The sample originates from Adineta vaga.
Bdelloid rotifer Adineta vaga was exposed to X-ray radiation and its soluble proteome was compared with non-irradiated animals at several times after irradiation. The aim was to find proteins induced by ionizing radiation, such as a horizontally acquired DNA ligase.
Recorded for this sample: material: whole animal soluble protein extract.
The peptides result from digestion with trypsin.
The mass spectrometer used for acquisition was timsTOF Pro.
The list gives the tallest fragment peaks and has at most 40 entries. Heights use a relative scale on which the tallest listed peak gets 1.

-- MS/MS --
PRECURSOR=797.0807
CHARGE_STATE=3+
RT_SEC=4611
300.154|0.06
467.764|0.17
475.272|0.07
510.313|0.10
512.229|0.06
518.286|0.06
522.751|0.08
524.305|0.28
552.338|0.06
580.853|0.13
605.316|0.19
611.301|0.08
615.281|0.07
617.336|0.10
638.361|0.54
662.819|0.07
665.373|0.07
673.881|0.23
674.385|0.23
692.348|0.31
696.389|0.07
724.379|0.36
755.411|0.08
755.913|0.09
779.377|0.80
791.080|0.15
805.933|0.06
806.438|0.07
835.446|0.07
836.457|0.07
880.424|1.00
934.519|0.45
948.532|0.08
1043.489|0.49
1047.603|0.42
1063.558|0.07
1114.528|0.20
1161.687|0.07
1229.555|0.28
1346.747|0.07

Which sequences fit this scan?
VLTC[Carbamidomethyl]HIPLLIDAYTSSSEELK, probability 0.99

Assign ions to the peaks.
int IDA 300.154
b8^2 467.764
int LTC[Carbamidomethyl]H 512.229
y4 518.286
b9^2 524.305
int PLLID 552.338
b10^2 580.853
y5 605.316
b5 611.301
y11^2 615.281
b11^2 638.361
y12-H2O^2 662.819
b12^2 673.881
b12^2 M+1 674.385
y6 692.348
a6 696.389
b6 724.379
b13^2 755.411
b13^2 M+1 755.913
y7 779.377
prec-H2O^3 791.080
b14^2 805.933
b14^2 M+1 806.438
y8 880.424
b8 934.519
y9 1043.489
b9 1047.603
y10 1114.528
y11 1229.555
b12 1346.747